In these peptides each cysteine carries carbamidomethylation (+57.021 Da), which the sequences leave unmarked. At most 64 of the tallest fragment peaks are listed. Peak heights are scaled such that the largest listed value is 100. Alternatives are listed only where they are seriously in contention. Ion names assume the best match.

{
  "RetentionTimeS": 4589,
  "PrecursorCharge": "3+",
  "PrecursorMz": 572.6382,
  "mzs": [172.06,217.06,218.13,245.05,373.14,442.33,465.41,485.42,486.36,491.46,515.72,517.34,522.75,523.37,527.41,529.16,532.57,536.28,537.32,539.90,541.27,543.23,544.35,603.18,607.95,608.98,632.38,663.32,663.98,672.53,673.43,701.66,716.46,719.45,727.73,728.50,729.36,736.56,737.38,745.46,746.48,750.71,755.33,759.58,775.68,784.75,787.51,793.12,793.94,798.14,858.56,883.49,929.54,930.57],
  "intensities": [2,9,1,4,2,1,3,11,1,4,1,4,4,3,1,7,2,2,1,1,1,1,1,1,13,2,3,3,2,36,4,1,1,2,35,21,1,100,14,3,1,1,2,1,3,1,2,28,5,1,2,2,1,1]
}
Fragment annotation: 736.56 -> y13²⁺; 672.53 -> y12²⁺; 793.12 -> y14²⁺; 607.95 -> y11²⁺; 485.42 -> y13-H2O³⁺ or b4-NH3; 217.06 -> a2; 529.16 -> y14³⁺; 491.46 -> y13³⁺; 245.05 -> b2; 522.75 -> y9²⁺; 517.34 -> y4; 745.46 -> y6; 465.41 -> y8²⁺; 632.38 -> y5; 373.14 -> b3; 787.51 -> b7; 746.48 -> y6 M+1
Match: MLQEAVDALIDNQKK (prob. 0.99)
Modified residues: none
Chemical formula: C73H126N20O25S
Theoretical neutral mass: 1714.8924 Da
Matched intensity: 65%
Backbone bonds with an ion: 9 of 14
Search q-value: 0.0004
Source protein: DNA-directed RNA polymerase subunit beta' (rpoC, Q5ZZS2)
Position in protein: 380-394

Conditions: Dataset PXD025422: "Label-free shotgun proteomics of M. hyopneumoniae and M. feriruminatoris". Organisms in this study: Mesomycoplasma hyopneumoniae 232 and Mycoplasma feriruminatoris. Conditions of this sample: strain: 232; material: cells; medium: Hayflick medium without glucose with 0.5% sodium pyruvate; time: 48 h growth. enzyme=trypsin. Data were collected with CID fragmentation on LTQ Orbitrap Velos. Fragment tolerance: 0.5 m/z.